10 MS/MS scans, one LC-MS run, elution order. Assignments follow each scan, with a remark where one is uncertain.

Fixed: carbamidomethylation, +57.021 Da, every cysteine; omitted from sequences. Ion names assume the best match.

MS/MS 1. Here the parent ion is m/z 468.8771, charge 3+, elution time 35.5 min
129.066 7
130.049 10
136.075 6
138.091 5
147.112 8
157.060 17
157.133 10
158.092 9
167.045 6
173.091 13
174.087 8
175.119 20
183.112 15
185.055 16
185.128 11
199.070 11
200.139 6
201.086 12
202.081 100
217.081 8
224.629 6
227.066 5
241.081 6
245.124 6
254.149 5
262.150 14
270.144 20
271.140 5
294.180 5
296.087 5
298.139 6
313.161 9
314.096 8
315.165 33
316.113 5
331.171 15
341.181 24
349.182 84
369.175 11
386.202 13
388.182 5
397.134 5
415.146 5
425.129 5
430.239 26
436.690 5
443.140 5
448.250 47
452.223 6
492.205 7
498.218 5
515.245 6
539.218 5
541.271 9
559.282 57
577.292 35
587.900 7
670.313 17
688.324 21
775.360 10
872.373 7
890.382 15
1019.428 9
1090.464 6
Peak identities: 175.12 y1 | 262.15 y2 | 349.18 y3 | 448.25 y4 | 224.63 y4 2+ | 559.28 y5 | 688.32 y6 | 775.36 y7 | 388.18 y7 2+ | 890.38 y8 | 1019.43 y9 | 1090.46 y10 | 202.08 b2 | 315.17 b3 | 386.20 b4 | 515.25 b5 | 158.09 y1-NH3 | 245.12 y2-NH3 | 331.17 y3-H2O | 430.24 y4-H2O | 541.27 y5-H2O | 271.14 y5-H2O 2+ | 670.31 y6-H2O | 872.37 y8-H2O | 436.69 y8-H2O 2+ | 185.06 b2-NH3 | 298.14 b3-NH3 | 369.18 b4-NH3 | 498.22 b5-NH3 | 174.09 a2 | 157.13 internal-LA-CO | 173.09 internal-AE-CO | 185.13 internal-LA | 199.07 internal-SE-H2O | 201.09 internal-AE | 217.08 internal-SE | 241.08 internal-EE[Dehydrated] | 316.11 internal-AED | 443.14 internal-DSEE[Dehydrated]
Rank 1: SNLAEDSEE[Dehydrated]VSSR
Reliability: 50%
Other contenders: SNLAEDSE[Dehydrated]EVSSR, probability 35%
Positional isomers that this scan does not fully resolve.
Source protein: histidine kinase (NVIE_001040, A0A060HFY7)
Measured neutral mass: 1403.609 Da

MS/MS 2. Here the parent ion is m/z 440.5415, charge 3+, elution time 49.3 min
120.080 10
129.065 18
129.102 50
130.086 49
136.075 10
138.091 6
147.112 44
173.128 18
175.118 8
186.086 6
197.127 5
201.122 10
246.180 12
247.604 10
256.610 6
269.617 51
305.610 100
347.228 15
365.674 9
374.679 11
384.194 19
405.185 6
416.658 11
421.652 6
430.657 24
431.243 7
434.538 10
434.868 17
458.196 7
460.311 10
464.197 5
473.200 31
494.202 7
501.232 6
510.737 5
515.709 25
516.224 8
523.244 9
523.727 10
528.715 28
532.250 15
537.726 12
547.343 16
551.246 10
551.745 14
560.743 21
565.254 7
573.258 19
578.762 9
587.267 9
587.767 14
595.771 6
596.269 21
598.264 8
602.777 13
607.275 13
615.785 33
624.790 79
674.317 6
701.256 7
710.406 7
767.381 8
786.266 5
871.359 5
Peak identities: 147.11 y1 | 246.18 y2 | 347.23 y3 | 460.31 y4 | 547.34 y5 | 710.41 y6 | 532.25 y9 2+ | 624.79 y11 2+ | 129.07 b2 | 129.10 y1-H2O | 130.09 y1-NH3 | 523.24 y9-H2O 2+ | 587.77 y10-NH3 2+ | 615.79 y11-H2O 2+ | 434.54 precursor-H2O 3+ | 434.87 precursor-NH3 3+ | 136.08 Y immonium
Rank 1: AGQTVDYSITVK plus a calcium ion in place of two protons (+37.947 Da), site not determined
Reliability: 90%
Source protein: Ammonia monooxygenase subunit B (amoB, A0A060HVN7)
Measured neutral mass: 1318.603 Da

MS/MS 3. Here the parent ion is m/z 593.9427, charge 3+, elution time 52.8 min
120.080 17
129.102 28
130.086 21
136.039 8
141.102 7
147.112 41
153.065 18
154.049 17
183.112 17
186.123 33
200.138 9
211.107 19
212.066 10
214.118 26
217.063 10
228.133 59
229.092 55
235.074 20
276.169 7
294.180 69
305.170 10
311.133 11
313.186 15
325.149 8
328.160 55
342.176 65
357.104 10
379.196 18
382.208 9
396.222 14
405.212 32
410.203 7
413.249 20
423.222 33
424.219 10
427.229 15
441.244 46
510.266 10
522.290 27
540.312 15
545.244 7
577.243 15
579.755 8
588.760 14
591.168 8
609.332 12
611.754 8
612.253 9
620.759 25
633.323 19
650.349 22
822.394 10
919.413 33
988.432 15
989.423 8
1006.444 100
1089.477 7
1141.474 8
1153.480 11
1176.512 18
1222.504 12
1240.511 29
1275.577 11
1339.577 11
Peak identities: 147.11 y1 | 294.18 y2 | 423.22 y3 | 522.29 y4 | 650.35 y5 | 822.39 y7 | 919.41 y8 | 1006.44 y9 | 1153.48 y10 | 577.24 y10 2+ | 1240.51 y11 | 620.76 y11 2+ | 1339.58 y12 | 228.13 b2 | 342.18 b3 | 441.24 b4 | 540.31 b5 | 129.10 y1-H2O | 130.09 y1-NH3 | 276.17 y2-H2O | 405.21 y3-H2O | 633.32 y5-NH3 | 988.43 y9-H2O | 989.42 y9-NH3 | 1089.48 y10-CH4SO | 545.24 y10-CH4SO 2+ | 1176.51 y11-CH4SO | 1222.50 y11-H2O | 588.76 y11-CH4SO 2+ | 611.75 y11-H2O 2+ | 1275.58 y12-CH4SO | 211.11 b2-NH3 | 325.15 b3-NH3 | 424.22 b4-NH3 | 609.33 b6-H2O | 200.14 a2 | 413.25 a4 | 186.12 internal-NV-CO | 214.12 internal-NV | 217.06 internal-SM[Oxidation]-H2O | 229.09 internal-NN | 235.07 internal-SM[Oxidation] | 313.19 internal-NVV | 328.16 internal-NNV | 357.10 internal-SD[Dehydrated]GD | 427.23 internal-NNVV | 120.08 F immonium | 612.25 y11-H2O 2+ isotope
Rank 1: INNVVSM[Oxidation]SD[Dehydrated]GDQVEFK
Reliability: 75%
Other contenders: INNVVSM[Oxidation]S[Dehydrated]DGDQVEFK, probability 10%
Positional isomers that this scan does not fully resolve.
Source protein: Uncharacterized protein (NVIE_016740, A0A060HS03)
Measured neutral mass: 1778.806 Da

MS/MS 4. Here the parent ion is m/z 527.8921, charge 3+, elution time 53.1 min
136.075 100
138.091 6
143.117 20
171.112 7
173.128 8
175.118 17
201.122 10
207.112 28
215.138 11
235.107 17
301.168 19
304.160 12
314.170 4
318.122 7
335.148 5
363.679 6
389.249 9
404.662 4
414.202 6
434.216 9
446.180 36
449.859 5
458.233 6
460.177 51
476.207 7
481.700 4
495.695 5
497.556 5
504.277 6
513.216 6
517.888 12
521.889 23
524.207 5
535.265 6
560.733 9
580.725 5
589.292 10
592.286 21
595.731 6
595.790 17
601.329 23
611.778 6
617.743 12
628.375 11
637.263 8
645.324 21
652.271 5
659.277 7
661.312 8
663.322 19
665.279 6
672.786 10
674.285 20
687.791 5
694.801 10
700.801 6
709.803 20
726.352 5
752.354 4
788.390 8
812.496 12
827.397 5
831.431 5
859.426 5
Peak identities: 175.12 y1 | 335.15 y2 | 434.22 y3 | 535.27 y4 | 592.29 y5 | 663.32 y6 | 617.74 y11 2+ | 674.29 y12 2+ | 449.86 y12 3+ | 709.80 y13 2+ | 235.11 b2 | 752.35 b7 | 318.12 y2-NH3 | 665.28 y12-H2O 2+ | 700.80 y13-H2O 2+ | 207.11 a2 | 521.89 precursor-H2O 3+ | 173.13 internal-TV-CO | 201.12 internal-TV | 136.08 Y immonium
Rank 1: YALYGSPEAGTVCR and a calcium ion in place of two protons (+37.947 Da), position not fixed by the fragments
Reliability: 90%
Source protein: DUF432 domain-containing protein (NVIE_000120, A0A060HBN5)
Measured neutral mass: 1580.654 Da

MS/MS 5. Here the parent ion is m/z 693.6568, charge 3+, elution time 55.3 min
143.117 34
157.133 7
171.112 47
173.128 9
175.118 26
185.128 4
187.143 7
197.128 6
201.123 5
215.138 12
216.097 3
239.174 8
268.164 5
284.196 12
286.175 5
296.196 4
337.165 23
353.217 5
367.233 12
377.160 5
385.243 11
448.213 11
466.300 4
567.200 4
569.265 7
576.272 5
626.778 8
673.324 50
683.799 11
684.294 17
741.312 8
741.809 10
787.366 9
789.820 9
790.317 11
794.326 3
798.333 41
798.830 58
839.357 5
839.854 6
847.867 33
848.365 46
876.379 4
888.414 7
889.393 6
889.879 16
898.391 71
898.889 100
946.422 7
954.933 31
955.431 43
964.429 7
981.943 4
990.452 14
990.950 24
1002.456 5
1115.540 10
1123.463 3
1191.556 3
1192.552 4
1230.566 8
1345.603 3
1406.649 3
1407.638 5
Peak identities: 175.12 y1 | 448.21 y4 | 576.27 y5 | 673.32 y6 | 337.17 y6 2+ | 787.37 y7 | 888.41 y8 | 1002.46 y9 | 1115.54 y10 | 1230.57 y11 | 741.31 y13 2+ | 798.33 y14 2+ | 847.87 y15 2+ | 898.39 y16 2+ | 954.93 y17 2+ | 990.45 y18 2+ | 171.11 b2 | 284.20 b3 | 385.24 b4 | 964.43 b9 | 1191.56 b11 | 1406.65 b13 | 216.10 y4-NH3 2+ | 789.82 y14-NH3 2+ | 839.36 y15-NH3 2+ | 889.39 y16-H2O 2+ | 889.88 y16-NH3 2+ | 981.94 y18-NH3 2+ | 367.23 b4-H2O | 466.30 b5-H2O | 946.42 b9-H2O | 143.12 a2 | 157.13 internal-AI-CO | 173.13 internal-TV-CO | 185.13 internal-AI | 187.14 internal-IT-CO | 197.13 internal-IT-H2O | 201.12 internal-TV | 215.14 internal-IT | 268.16 internal-AIT-H2O | 286.18 internal-AIT | 741.81 y13 2+ isotope | 790.32 y14-NH3 2+ isotope | 798.83 y14 2+ isotope | 839.85 y15-NH3 2+ isotope | 848.37 y15 2+ isotope | 898.89 y16 2+ isotope | 955.43 y17 2+ isotope | 990.95 y18 2+ isotope | 1192.55 b11 isotope
Rank 1: VAITVNDNDLNTNPQGTDR with a sodium ion in place of a proton (+21.982 Da) (unlocalised)
Reliability: 90%
Source protein: Uncharacterized protein (NVIE_016740, A0A060HS03)
Measured neutral mass: 2077.949 Da

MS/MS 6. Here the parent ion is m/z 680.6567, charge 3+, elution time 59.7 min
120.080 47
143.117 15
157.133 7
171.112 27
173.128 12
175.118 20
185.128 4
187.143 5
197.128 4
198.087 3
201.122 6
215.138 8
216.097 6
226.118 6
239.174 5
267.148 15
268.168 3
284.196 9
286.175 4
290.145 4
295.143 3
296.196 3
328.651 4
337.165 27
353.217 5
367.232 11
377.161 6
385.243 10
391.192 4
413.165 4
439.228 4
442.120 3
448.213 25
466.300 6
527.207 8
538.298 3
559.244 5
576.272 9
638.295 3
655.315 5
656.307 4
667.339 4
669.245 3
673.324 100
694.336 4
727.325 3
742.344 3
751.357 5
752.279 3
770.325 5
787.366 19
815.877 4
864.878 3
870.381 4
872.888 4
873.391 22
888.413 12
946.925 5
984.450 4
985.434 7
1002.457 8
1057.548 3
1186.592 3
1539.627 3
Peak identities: 175.12 y1 | 290.15 y2 | 391.19 y3 | 448.21 y4 | 576.27 y5 | 673.32 y6 | 337.17 y6 2+ | 787.37 y7 | 888.41 y8 | 1002.46 y9 | 171.11 b2 | 284.20 b3 | 385.24 b4 | 216.10 y4-NH3 2+ | 559.24 y5-NH3 | 655.32 y6-H2O | 328.65 y6-NH3 2+ | 984.45 y9-H2O | 985.43 y9-NH3 | 1539.63 y14-NH3 | 870.38 y16-NH3 2+ | 367.23 b4-H2O | 466.30 b5-H2O | 143.12 a2 | 157.13 internal-AI-CO | 173.13 internal-TV-CO | 185.13 internal-AI | 187.14 internal-IT-CO | 197.13 internal-IT-H2O | 201.12 internal-TV | 215.14 internal-IT | 226.12 internal-PQ | 286.18 internal-AIT | 442.12 internal-NDN[Ammonia-loss]D
Rank 1: VAITVNDN[Ammonia-loss]DLNTNPQGTDR
Reliability: 35%
Other contenders: VAITVN[Ammonia-loss]DNDLNTNPQGTDR, probability 35%
Positional isomers that this scan does not fully resolve.
Measured neutral mass: 2038.948 Da

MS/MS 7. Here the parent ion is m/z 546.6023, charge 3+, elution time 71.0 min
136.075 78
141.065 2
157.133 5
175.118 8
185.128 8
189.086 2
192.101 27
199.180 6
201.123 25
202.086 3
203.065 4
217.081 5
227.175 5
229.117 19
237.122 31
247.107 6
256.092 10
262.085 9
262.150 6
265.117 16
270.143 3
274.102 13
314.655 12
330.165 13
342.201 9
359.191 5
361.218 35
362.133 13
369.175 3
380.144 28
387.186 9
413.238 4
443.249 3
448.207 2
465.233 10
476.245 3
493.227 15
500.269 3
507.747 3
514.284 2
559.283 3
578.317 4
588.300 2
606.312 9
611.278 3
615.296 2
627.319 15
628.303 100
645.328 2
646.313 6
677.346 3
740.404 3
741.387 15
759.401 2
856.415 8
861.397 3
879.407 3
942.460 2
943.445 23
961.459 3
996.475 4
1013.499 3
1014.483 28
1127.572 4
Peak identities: 175.12 y1 | 262.15 y2 | 361.22 y3 | 559.28 y5 | 646.31 y6 | 759.40 y7 | 961.46 y9 | 265.12 b2 | 380.14 b3 | 493.23 b4 | 606.31 b5 | 677.35 b6 | 879.41 b8 | 628.30 y6-H2O | 314.66 y6-H2O 2+ | 741.39 y7-H2O | 856.42 y8-H2O | 943.45 y9-H2O | 1014.48 y10-H2O | 507.75 y10-H2O 2+ | 1127.57 y11-H2O | 247.11 b2-H2O | 362.13 b3-H2O | 588.30 b5-H2O | 861.40 b8-H2O | 237.12 a2 | 465.23 a4 | 578.32 a5 | 157.13 internal-IA-CO | 185.13 internal-IA | 189.09 internal-ST | 199.18 internal-LI-CO | 201.12 internal-IS | 203.07 internal-SD | 217.08 internal-TD | 227.18 internal-LI | 229.12 internal-DL | 256.09 internal-ASD-H2O | 274.10 internal-ASD | 330.17 internal-TDL | 342.20 internal-DLI | 387.19 internal-IASD | 413.24 internal-DLIA | 443.25 internal-TDLI | 136.08 Y immonium
Rank 1: YTDLIASDISTN[Ammonia-loss]VSR
Reliability: 70%
Measured neutral mass: 1636.785 Da

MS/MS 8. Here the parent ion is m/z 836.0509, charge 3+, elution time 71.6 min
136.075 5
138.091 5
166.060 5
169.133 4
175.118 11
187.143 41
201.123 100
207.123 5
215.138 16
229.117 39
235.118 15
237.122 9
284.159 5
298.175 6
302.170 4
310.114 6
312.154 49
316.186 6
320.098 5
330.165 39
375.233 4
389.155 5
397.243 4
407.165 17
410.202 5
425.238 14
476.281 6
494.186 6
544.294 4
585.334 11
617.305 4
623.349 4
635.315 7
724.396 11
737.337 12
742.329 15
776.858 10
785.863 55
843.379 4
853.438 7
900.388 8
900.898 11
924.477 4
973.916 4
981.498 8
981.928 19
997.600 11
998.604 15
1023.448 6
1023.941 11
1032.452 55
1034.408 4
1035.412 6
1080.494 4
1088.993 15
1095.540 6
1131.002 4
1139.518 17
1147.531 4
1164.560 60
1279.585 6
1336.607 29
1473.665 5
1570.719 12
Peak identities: 175.12 y1 | 375.23 y3 | 476.28 y4 | 623.35 y5 | 724.40 y6 | 853.44 y7 | 924.48 y8 | 981.50 y9 | 1095.54 y10 | 1164.56 y11 | 1279.59 y12 | 1336.61 y13 | 1473.67 y14 | 737.34 y14 2+ | 1570.72 y15 | 785.86 y15 2+ | 843.38 y16 2+ | 981.93 y18 2+ | 1032.45 y19 2+ | 1088.99 y20 2+ | 1139.52 y21 2+ | 229.12 b2 | 330.17 b3 | 544.29 b5 | 1147.53 y11-NH3 | 776.86 y15-H2O 2+ | 1023.45 y19-H2O 2+ | 1023.94 y19-NH3 2+ | 1131.00 y21-NH3 2+ | 312.15 b3-H2O | 425.24 b4-H2O | 201.12 a2 | 302.17 a3 | 187.14 internal-IT-CO | 207.12 internal-PH-CO | 215.14 internal-IT | 235.12 internal-PH | 298.18 internal-TIT-H2O | 310.11 internal-HGD | 316.19 internal-TIT | 407.17 internal-DPHG | 494.19 internal-TYND | 136.08 Y immonium
Rank 1: DITITYNDPHGDS[Dehydrated]NGAETFTSIR
Reliability: 90%
Precursor mass error: -4.0 ppm
Backbone bonds with an ion: 19 of 22
Source protein: Uncharacterized protein (NVIE_016740, A0A060HS03)
Measured neutral mass: 2505.131 Da

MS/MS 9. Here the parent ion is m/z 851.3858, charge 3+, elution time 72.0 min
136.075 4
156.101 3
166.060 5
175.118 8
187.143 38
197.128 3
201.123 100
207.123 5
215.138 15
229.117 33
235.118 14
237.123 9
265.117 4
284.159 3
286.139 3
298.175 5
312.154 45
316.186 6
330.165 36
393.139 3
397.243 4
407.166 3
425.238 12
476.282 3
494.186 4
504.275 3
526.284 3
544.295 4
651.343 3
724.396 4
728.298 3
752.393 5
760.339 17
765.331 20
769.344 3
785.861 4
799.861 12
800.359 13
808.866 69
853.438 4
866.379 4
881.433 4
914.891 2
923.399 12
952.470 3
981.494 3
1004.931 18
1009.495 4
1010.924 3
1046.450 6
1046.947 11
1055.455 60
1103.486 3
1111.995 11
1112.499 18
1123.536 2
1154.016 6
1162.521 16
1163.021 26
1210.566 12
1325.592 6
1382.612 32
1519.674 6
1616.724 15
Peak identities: 175.12 y1 | 504.28 y4 | 651.34 y5 | 752.39 y6 | 881.43 y7 | 952.47 y8 | 1009.50 y9 | 1123.54 y10 | 1210.57 y11 | 1325.59 y12 | 1382.61 y13 | 1519.67 y14 | 760.34 y14 2+ | 1616.72 y15 | 808.87 y15 2+ | 866.38 y16 2+ | 923.40 y17 2+ | 1004.93 y18 2+ | 1055.46 y19 2+ | 1112.00 y20 2+ | 1162.52 y21 2+ | 229.12 b2 | 330.17 b3 | 544.30 b5 | 799.86 y15-H2O 2+ | 800.36 y15-NH3 2+ | 914.89 y17-NH3 2+ | 1046.45 y19-H2O 2+ | 1046.95 y19-NH3 2+ | 1103.49 y20-NH3 2+ | 1154.02 y21-NH3 2+ | 312.15 b3-H2O | 425.24 b4-H2O | 526.28 b5-H2O | 201.12 a2 | 187.14 internal-IT-CO | 197.13 internal-IT-H2O | 207.12 internal-PH-CO | 215.14 internal-IT | 235.12 internal-PH | 237.12 internal-TY-CO | 265.12 internal-TY | 298.18 internal-TIT-H2O | 316.19 internal-TIT | 393.14 internal-YND | 407.17 internal-DPHG | 494.19 internal-TYND | 136.08 Y immonium | 1112.50 y20 2+ isotope | 1163.02 y21 2+ isotope
Rank 1: DITITYNDPHGDSNGAETFTS[Formyl]IR
Reliability: 55%
Other contenders: DITITYNDPHGDSNGAETFT[Formyl]SIR, probability 30%
Positional isomers that this scan does not fully resolve.
Source protein: Uncharacterized protein (NVIE_016740, A0A060HS03)
Measured neutral mass: 2551.136 Da

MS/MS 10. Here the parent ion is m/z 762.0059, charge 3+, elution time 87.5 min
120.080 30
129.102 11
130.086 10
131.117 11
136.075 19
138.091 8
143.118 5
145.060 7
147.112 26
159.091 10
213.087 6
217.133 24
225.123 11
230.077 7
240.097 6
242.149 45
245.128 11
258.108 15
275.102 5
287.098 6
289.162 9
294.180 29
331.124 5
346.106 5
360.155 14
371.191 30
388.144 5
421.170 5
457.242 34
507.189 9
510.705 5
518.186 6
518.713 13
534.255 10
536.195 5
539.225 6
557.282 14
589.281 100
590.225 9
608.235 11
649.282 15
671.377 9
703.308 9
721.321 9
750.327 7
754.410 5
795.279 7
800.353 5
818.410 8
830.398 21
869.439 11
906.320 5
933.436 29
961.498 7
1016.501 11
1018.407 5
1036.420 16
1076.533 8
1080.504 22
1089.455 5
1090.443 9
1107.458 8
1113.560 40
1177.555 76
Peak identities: 147.11 y1 | 294.18 y2 | 457.24 y3 | 671.38 y5 | 818.41 y6 | 933.44 y7 | 1080.50 y8 | 1177.56 y9 | 589.28 y9 2+ | 242.15 b2 | 371.19 b3 | 534.26 b4 | 649.28 b5 | 750.33 b6 | 1036.42 b9 | 1107.46 b10 | 129.10 y1-H2O | 130.09 y1-NH3 | 754.41 y6-CH4SO | 869.44 y7-CH4SO | 1016.50 y8-CH4SO | 1113.56 y9-CH4SO | 557.28 y9-CH4SO 2+ | 225.12 b2-NH3 | 1018.41 b9-H2O | 1089.46 b10-H2O | 217.13 internal-PF-CO | 230.08 internal-NN[Deamidated] | 240.10 internal-QE-H2O | 245.13 internal-PF | 258.11 internal-QE | 287.10 internal-NN[Deamidated]G | 331.12 internal-DTN | 360.16 internal-PFD | 388.14 internal-TNN[Deamidated]G | 421.17 internal-QEY | 507.19 internal-PFDM[Oxidation] | 536.20 internal-QEYD | 608.24 internal-PFDM[Oxidation]T | 721.32 internal-PFDM[Oxidation]TI | 120.08 F immonium | 136.08 Y immonium
Rank 1: IQEYDTNN[Deamidated]GAPFDM[Oxidation]TIYFK
Reliability: 75%
Other contenders: IQEYDTN[Deamidated]NGAPFDM[Oxidation]TIYFK, probability 25%
Positional isomers that this scan does not fully resolve.
Source protein: Uncharacterized protein (NVIE_027290, A0A060HPE4)
Measured neutral mass: 2282.996 Da

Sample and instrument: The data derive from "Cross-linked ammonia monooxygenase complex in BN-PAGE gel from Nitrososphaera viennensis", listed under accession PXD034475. The sample was obtained from Nitrososphaera viennensis EN76. The study investigates the subunit composition and structure of the archaeal ammonia monooxygenase (AMO) complex. This dataset holds the in-gel DSSO cross-linking of the AMO band cut from a blue-native PAGE gel of Nitrososphaera viennensis membrane extracts, one sample measured with and without FAIMS at several compensation voltages. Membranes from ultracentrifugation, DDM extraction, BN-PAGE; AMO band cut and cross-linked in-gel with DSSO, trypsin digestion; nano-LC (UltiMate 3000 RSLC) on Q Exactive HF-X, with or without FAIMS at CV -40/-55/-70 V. Conditions of this sample: strain: EN76; material: membrane protein complex (ammonia monooxygenase band); treatment: DSSO cross-linking; medium: freshwater medium with ammonium chloride and pyruvate, continuous culture; extract: DDM membrane extract, BN-PAGE band 7. Proteolysis was carried out with trypsin. Fragmentation: HCD.